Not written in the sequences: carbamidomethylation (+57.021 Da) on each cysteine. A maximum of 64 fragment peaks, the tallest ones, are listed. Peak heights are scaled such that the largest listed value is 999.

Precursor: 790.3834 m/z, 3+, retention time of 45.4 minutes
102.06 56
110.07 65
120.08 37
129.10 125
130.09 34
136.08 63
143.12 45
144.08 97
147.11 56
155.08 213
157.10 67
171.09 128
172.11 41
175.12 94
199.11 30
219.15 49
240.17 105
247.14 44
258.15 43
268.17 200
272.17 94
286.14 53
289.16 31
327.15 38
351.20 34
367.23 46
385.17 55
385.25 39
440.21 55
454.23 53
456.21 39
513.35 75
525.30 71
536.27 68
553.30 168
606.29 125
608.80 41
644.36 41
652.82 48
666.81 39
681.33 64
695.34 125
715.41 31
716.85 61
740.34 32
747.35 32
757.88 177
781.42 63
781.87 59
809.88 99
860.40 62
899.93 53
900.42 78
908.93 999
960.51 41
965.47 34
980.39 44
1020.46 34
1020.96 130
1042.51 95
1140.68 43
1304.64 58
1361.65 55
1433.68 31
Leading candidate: VGEPGIPTGEAGPSCSSASDKLPR
Confidence in the match: almost certain
Alternatives: -
Mods: only the fixed ones | Molecular formula: C98H161N29O37S | Precursor error: -1.9 ppm | Backbone bonds with an ion: 15 of 23 | Species: Homo sapiens
Identified fragments:
102.06 56 immonium E
110.07 65 ?
120.08 37 ?
129.10 125 a2
130.09 34 ?
136.08 63 ?
143.12 45 ?
144.08 97 ?
147.11 56 ?
155.08 213 PG internal
157.10 67 b2
171.09 128 ?
172.11 41 ?
175.12 94 y1
199.11 30 PT internal
219.15 49 ?
240.17 105 ?
247.14 44 ?
258.15 43 a3
268.17 200 PGI internal
272.17 94 y2
286.14 53 b3
289.16 31 ?
327.15 38 ?
351.20 34 ?
367.23 46 ?
385.17 55 PTGE internal
385.25 39 y3
440.21 55 b5
454.23 53 ?
456.21 39 PTGEA internal
513.35 75 y4
525.30 71 a6
536.27 68 ?
553.30 168 b6
606.29 125 ?
608.80 41 ?
644.36 41 ?
652.82 48 y12²⁺
666.81 39 ?
681.33 64 y13²⁺
695.34 125 y21³⁺
715.41 31 y6
716.85 61 y14²⁺
740.34 32 ?
747.35 32 ?
757.88 177 ?
781.42 63 ?
781.87 59 ?
809.88 99 y16²⁺
860.40 62 y17²⁺
899.93 53 y18-H2O²⁺
900.42 78 y18-NH3²⁺
908.93 999 y18²⁺
960.51 41 y9
965.47 34 y19²⁺
980.39 44 ?
1020.46 34 ?
1020.96 130 ?
1042.51 95 y21²⁺
1140.68 43 ?
1304.64 58 ?
1361.65 55 y13
1433.68 31 ?

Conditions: Sample source (organism): Homo sapiens. Sample details: material: bladder tissue; method: LC-MS/MS, Q Exactive HF. The technique used to fragment the peptides was HCD.